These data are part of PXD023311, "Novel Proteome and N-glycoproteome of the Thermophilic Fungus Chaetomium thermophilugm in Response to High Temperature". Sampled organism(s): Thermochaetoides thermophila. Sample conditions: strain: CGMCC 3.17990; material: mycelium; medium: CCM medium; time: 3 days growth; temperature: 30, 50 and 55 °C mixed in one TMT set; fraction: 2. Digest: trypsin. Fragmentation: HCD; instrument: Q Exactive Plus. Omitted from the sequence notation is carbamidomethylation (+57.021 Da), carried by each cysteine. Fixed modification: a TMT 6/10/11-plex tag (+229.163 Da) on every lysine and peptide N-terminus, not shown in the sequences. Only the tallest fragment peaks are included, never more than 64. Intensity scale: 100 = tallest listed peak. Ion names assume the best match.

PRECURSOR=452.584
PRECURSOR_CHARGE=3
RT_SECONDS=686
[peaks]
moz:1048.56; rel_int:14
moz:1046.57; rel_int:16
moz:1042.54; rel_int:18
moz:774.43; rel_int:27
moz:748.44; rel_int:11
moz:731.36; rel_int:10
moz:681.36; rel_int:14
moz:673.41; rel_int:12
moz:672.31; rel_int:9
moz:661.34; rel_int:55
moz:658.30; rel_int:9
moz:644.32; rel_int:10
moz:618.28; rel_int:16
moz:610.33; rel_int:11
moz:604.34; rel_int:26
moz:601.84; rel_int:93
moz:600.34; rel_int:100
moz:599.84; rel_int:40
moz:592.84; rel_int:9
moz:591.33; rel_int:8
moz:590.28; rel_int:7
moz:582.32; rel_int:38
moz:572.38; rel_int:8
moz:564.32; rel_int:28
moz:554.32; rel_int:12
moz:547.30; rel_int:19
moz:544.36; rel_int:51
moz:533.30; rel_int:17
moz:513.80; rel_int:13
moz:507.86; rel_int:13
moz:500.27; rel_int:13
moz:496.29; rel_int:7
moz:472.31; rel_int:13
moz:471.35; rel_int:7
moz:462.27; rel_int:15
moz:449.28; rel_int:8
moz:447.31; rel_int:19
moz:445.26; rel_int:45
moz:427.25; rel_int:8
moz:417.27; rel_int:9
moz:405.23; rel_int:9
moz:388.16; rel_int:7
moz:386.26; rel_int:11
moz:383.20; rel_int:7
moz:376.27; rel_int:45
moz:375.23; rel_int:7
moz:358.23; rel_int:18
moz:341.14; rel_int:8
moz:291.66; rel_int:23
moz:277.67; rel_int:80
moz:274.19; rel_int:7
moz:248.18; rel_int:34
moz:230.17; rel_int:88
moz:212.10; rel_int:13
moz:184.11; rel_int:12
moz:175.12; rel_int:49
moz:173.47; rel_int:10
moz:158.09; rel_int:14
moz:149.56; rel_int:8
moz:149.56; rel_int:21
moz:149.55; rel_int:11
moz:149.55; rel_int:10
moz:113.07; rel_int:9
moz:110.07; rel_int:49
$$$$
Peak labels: imm H 110.07; y1-17 158.09; y1 175.12; whole tag 230.17; y2 274.19; b3^2+ 291.66; b1 358.23; internal LNC 388.16; b5^2+ 405.23; a2 417.27; b2-18 427.25; b2 445.26; y4 547.30; a3 554.32; b3 582.32; y5-17 644.32; y5 661.34; y6 774.43
Call: QSHLNCLVR [99%]
Elemental formula: C54[13C]4H99N18[15N]O16S
Monoisotopic mass: 1354.7342 Da
Bonds covered: 7 of 8
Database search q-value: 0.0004
Protein's organism: Chaetomium thermophilum
Order not fixed by the main ion series: C6-L7